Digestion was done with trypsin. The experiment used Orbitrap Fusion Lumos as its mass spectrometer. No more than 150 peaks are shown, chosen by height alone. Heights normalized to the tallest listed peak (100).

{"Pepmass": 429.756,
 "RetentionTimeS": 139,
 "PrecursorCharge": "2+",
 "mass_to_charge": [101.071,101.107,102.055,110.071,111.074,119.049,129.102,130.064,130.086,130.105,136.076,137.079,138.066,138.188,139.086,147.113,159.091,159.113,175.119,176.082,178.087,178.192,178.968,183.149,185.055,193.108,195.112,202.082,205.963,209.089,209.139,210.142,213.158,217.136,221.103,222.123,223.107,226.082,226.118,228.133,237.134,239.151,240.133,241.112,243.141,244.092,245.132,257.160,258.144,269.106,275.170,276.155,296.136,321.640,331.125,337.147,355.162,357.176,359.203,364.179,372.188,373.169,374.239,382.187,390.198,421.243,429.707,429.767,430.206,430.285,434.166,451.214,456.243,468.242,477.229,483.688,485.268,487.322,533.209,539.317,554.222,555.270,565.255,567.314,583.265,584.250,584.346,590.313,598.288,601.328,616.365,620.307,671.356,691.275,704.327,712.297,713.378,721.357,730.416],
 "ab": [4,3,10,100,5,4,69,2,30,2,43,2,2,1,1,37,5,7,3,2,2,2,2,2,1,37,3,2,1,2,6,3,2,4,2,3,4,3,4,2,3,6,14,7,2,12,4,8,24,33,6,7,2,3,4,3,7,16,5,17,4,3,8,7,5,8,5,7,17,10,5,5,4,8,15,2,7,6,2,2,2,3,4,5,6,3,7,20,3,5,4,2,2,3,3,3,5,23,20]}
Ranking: {"KNELVQK": "99%"}
PTMs: none; Calculated mass: 857.4971 Da; Bonds covered: 6 of 6; Precursor neutral mass: 857.497 Da
Fragment assignments:
mz,ion
147.113,y1
275.170,y2
374.239,y3
487.322,y4
616.365,y5
730.416,y6
243.141,b2
372.188,b3
485.268,b4
584.346,b5
129.102,y1-H2O
130.086,y1-NH3
257.160,y2-H2O
258.144,y2-NH3
713.378,y6-NH3
226.118,b2-NH3
355.162,b3-NH3
468.242,b4-NH3
567.314,b5-NH3
101.107,a1
421.243,p-NH3++
357.176,int(NEL)
456.243,int(NELV)
101.071,immonium Q
102.055,immonium E
130.105,y1-H2O 13C